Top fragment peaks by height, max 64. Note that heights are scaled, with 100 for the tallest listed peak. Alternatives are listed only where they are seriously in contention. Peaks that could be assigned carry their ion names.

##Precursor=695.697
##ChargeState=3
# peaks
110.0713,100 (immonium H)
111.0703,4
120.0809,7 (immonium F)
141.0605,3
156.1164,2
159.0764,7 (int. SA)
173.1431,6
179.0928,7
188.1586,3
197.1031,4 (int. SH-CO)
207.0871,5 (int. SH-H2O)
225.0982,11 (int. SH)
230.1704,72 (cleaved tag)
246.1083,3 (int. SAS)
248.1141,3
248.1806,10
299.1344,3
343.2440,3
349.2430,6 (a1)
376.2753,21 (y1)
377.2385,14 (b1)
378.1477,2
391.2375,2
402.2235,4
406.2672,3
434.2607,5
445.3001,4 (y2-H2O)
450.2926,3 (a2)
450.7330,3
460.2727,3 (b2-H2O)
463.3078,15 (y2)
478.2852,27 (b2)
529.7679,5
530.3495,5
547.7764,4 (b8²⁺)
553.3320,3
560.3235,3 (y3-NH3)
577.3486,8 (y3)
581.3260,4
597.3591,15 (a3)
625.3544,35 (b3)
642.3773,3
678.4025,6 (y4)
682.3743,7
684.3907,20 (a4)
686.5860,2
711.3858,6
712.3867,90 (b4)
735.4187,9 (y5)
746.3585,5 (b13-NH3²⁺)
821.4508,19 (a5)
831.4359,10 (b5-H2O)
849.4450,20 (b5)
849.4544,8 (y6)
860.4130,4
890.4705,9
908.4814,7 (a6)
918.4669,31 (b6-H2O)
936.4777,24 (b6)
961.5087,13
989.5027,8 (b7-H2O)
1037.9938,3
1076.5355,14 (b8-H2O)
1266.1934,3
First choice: (+229.16)-FTFSHSASAANGTNSK(+229.16)
Posterior probability: 0.99
Modified residues: a TMT 6/10/11-plex tag on the N-terminus and a TMT 6/10/11-plex tag on K16
Intensity explained: 83%
Backbone bonds with an ion: 13 of 15
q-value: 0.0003
From protein: Serine/threonine-protein phosphatase 4 regulatory subunit 3B (PPP4R3B, Q5MIZ7)
Measured neutral mass: 2084.069 Da

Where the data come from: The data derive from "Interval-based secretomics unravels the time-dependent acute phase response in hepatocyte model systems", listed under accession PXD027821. The sample is from Homo sapiens. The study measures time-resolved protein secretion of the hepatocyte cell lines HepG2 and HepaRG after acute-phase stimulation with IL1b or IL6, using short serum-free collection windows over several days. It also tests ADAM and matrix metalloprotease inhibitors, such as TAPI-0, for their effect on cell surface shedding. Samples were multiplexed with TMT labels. The sample: material: secretome (cell culture supernatant). Proteins were digested with trypsin. For these measurements the instrument was Q Exactive.